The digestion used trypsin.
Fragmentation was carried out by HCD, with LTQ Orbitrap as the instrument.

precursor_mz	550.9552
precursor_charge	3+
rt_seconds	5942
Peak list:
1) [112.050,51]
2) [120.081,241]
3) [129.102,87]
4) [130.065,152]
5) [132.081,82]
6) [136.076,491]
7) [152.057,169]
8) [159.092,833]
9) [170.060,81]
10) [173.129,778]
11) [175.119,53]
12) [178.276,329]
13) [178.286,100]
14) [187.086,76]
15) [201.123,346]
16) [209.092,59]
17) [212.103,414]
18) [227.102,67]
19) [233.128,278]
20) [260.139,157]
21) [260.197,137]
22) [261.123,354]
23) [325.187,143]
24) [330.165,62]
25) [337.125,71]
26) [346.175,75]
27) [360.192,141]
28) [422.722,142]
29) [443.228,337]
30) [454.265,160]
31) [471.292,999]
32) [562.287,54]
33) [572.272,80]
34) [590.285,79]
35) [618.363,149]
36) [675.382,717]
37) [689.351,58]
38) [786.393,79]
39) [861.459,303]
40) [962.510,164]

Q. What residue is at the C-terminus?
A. K, that is, lysine.

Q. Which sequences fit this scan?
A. {"TVEPYVTWGFPNLK": "99%"}

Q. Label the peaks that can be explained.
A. 120.081 = imm. F, 129.102 = y1-H2O, 136.076 = imm. Y, 159.092 = imm. W, 173.129 = a2, 201.123 = b2, 209.092 = int(EP-H2O), 212.103 = int(PN), 227.102 = int(EP), 233.128 = int(PY-CO), 260.197 = y2, 261.123 = int(PY), 325.187 = int(PNL), 330.165 = b3, 360.192 = int(PYV), 422.722 = y7-NH3^2, 454.265 = y4-NH3, 471.292 = y4, 562.287 = a5, 572.272 = b5-H2O, 590.285 = b5, 618.363 = y5, 675.382 = y6, 689.351 = b6, 861.459 = y7, 962.510 = y8